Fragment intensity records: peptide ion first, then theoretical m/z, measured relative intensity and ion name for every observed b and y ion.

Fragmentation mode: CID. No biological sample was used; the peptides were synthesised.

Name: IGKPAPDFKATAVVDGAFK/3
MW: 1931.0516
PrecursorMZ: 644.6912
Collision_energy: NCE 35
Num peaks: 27
294.181 10 y(2)
299.208 40 b(3)
422.240 60 y(4)
467.298 40 b(5)
477.774 30 b(9)++
513.293 60 b(10)++
537.267 20 y(5)
553.814 20 y(11)++
564.350 50 b(6)
599.335 40 b(12)++
627.348 300 y(12)++
636.335 60 y(6)
679.377 240 b(7)
698.403 20 b(14)++
733.388 60 y(14)++
735.404 90 y(7)
755.917 60 b(15)++
806.441 60 y(8)
817.433 999 y(16)++
819.946 20 b(17)++
826.446 50 b(8)
881.480 20 y(17)++
893.480 20 b(18)++
907.488 90 y(9)
909.991 20 y(18)++
954.541 20 b(9)
978.525 120 y(10)

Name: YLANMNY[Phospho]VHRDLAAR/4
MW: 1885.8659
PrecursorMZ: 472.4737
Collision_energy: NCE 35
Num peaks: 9
277.155 70 b(2)
419.736 20 y(7)++
432.207 20 y(10)+++
513.901 50 y(12)+++
537.580 999 y(13)+++
575.275 120 y(14)+++
590.785 30 y(9)++
647.806 60 y(10)++
713.326 40 y(11)++

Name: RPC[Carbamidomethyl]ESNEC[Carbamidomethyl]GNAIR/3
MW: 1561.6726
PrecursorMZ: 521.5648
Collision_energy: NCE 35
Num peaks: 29
175.119 104 y(1)
254.161 134 b(2)
265.656 30 y(5)++
272.121 15 b(4)++
288.203 209 y(2)
315.637 15 b(5)++
345.671 313 y(6)++
359.240 328 y(3)
372.658 89 b(6)++
410.193 119 y(7)++
414.192 60 b(3)
437.180 745 b(7)++
467.214 89 y(8)++
473.283 179 y(4)
510.730 104 y(9)++
530.305 999 y(5)
543.234 119 b(4)
545.706 119 b(9)++
575.251 15 y(10)++
602.727 149 b(10)++
630.266 179 b(5)
638.246 268 b(11)++
655.267 89 y(11)++
690.335 626 y(6)
694.788 194 b(12)++
703.793 15 y(12)++
744.309 239 b(6)
819.378 89 y(7)
873.352 164 b(7)

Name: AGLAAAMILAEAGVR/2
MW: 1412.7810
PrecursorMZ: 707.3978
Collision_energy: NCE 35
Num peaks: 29
242.150 20 b(3)
274.187 120 y(2)
313.187 50 b(4)
331.209 330 y(3)
358.208 20 y(7)++
384.224 90 b(5)
402.246 430 y(4)
455.261 180 b(6)
480.271 20 y(9)++
531.289 829 y(5)
551.308 30 y(11)++
586.302 310 b(7)
586.826 90 y(12)++
602.326 999 y(6)
643.368 60 y(13)++
671.879 180 y(14)++
699.386 270 b(8)
715.410 579 y(7)
812.470 789 b(9)
828.494 420 y(8)
883.507 619 b(10)
959.534 370 y(9)
1012.550 380 b(11)
1030.571 270 y(10)
1083.587 420 b(12)
1101.609 120 y(11)
1140.608 200 b(13)
1172.646 40 y(12)
1239.677 230 b(14)

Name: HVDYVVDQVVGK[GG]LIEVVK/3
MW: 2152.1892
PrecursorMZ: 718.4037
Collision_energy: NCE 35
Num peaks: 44
237.135 100 b(2)
237.650 10 y(4)++
246.181 50 y(2)
345.250 110 y(3)
352.162 40 b(3)
357.184 50 b(6)++
414.698 80 b(7)++
471.803 80 y(7)++
474.292 320 y(4)
478.727 90 b(8)++
500.313 240 y(8)++
515.225 80 b(4)
528.261 330 b(9)++
549.848 490 y(9)++
577.796 70 b(10)++
587.376 310 y(5)
599.382 100 y(10)++
606.306 40 b(11)++
614.293 480 b(5)
663.411 60 y(11)++
700.460 470 y(6)
720.925 10 y(12)++
727.375 20 b(12)++
770.459 40 y(13)++
783.917 40 b(13)++
819.993 90 y(14)++
828.389 240 b(7)
840.459 70 b(14)++
901.525 140 y(15)++
904.981 130 b(15)++
942.598 140 y(7)
954.515 160 b(16)++
956.447 639 b(8)
959.038 250 y(16)++
999.620 999 y(8)
1004.049 150 b(17)++
1008.572 140 y(17)++
1055.516 529 b(9)
1098.688 480 y(9)
1154.584 370 b(10)
1197.757 50 y(10)
1211.605 50 b(11)
1325.815 10 y(11)
1440.842 20 y(12)

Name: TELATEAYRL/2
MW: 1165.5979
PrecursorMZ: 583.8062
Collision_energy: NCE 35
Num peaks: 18
231.098 190 b(2)
288.203 100 y(2)
344.182 150 b(3)
415.219 140 b(4)
451.266 150 y(3)
468.761 90 y(8)++
516.266 90 b(5)
518.259 999 b(9)++
522.303 200 y(4)
533.282 20 y(9)++
645.309 70 b(6)
651.346 180 y(5)
716.346 70 b(7)
752.394 370 y(6)
823.431 270 y(7)
879.409 70 b(8)
936.515 380 y(8)
1035.510 30 b(9)

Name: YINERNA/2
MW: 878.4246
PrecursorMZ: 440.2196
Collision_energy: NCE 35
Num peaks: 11
204.098 20 y(2)
277.155 310 b(2)
302.146 10 y(5)++
360.199 50 y(3)
391.198 50 b(3)
395.696 100 b(6)++
489.242 70 y(4)
520.240 20 b(4)
603.284 999 y(5)
676.341 20 b(5)
716.369 20 y(6)

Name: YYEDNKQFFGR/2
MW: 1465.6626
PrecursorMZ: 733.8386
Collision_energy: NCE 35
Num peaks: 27
232.140 110 y(2)
327.134 296 b(2)
327.672 44 y(5)++
379.209 318 y(3)
391.719 22 y(6)++
448.741 165 y(7)++
456.177 88 b(3)
471.204 11 b(7)++
506.254 176 y(8)++
526.277 790 y(4)
544.738 22 b(8)++
571.203 999 b(4)
618.272 33 b(9)++
646.783 22 b(10)++
652.307 823 y(10)++
654.336 977 y(5)
685.246 132 b(5)
782.431 329 y(6)
813.341 121 b(6)
896.474 889 y(7)
941.400 241 b(7)
1011.501 680 y(8)
1088.468 132 b(8)
1140.543 702 y(9)
1235.537 121 b(9)
1292.558 33 b(10)
1303.607 22 y(10)

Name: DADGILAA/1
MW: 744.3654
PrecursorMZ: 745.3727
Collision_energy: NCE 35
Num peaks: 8
302.098 10 b(3)
359.120 30 b(4)
444.282 60 y(5)
472.204 210 b(5)
559.309 40 y(6)
585.288 420 b(6)
630.346 30 y(7)
656.325 999 b(7)

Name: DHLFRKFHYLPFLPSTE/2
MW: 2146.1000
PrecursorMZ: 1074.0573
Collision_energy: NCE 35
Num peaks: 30
366.177 20 b(3)
433.193 260 y(4)
546.277 80 y(5)
669.347 30 b(5)
675.840 10 y(11)++
679.362 30 b(10)++
727.888 10 b(11)++
790.398 390 y(7)
797.442 50 b(6)
801.422 180 b(12)++
857.964 749 b(13)++
891.472 30 y(14)++
903.482 150 y(8)
906.491 50 b(14)++
944.510 100 b(7)
948.014 50 y(15)++
950.007 40 b(15)++
1000.531 130 b(16)++
1016.544 999 y(16)++
1066.546 20 y(9)
1081.569 60 b(8)
1203.604 100 y(10)
1244.632 200 b(9)
1350.673 40 y(11)
1357.716 579 b(10)
1478.768 20 y(12)
1601.838 60 b(12)
1634.869 10 y(13)
1714.922 130 b(13)
1781.937 10 y(14)

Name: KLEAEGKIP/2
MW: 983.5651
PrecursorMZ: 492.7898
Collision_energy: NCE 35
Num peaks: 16
229.155 110 y(2)
242.186 20 b(2)
371.229 40 b(3)
378.716 30 b(7)++
414.271 40 y(4)
428.742 20 y(8)++
435.258 999 b(8)++
442.266 20 b(4)
543.314 10 y(5)
571.309 70 b(5)
614.351 50 y(6)
628.330 60 b(6)
743.393 50 y(7)
756.425 519 b(7)
856.477 80 y(8)
869.509 899 b(8)